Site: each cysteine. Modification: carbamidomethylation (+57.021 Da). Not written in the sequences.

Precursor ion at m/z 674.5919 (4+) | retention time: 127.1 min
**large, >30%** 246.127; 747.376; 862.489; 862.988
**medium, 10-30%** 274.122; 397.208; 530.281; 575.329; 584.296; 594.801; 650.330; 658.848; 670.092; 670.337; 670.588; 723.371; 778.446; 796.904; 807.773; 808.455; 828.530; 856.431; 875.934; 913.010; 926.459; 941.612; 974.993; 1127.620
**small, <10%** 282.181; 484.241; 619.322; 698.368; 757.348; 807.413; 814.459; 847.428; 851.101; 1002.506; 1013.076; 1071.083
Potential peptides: {"GAFSRLDPTGTFEKEMIGRIPCGR": "probable, 90%"}
PTMs: only the fixed ones
Elemental formula: C116H187N35O35S2
Calculated mass: 2694.3370 Da
Mass error: +0.5 ppm
Cleavages seen: 11 of 23
Order not shown by the fragments: G1-A2, S4-D7, M16-R24
Peaks accounted for: 530.281 = y9^2, 594.801 = y10^2, 658.848 = y11^2, 723.371 = y12^2, 796.904 = y13^2, 847.428 = y14^2, 875.934 = y15^2, 584.296 = y15^3, 926.459 = y16^2, 974.993 = y17^2, 650.330 = y17^3, 807.413 = y21^3, 856.431 = y22^3, 747.376 = b7, 1002.506 = b10, 670.092 = precursor-18^4, 670.337 = precursor-17^4, 670.588 = precursor-17^4+i

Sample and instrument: Organisms in this study: Homo sapiens and Mus musculus. Protease: trypsin. The instrument was Q Exactive.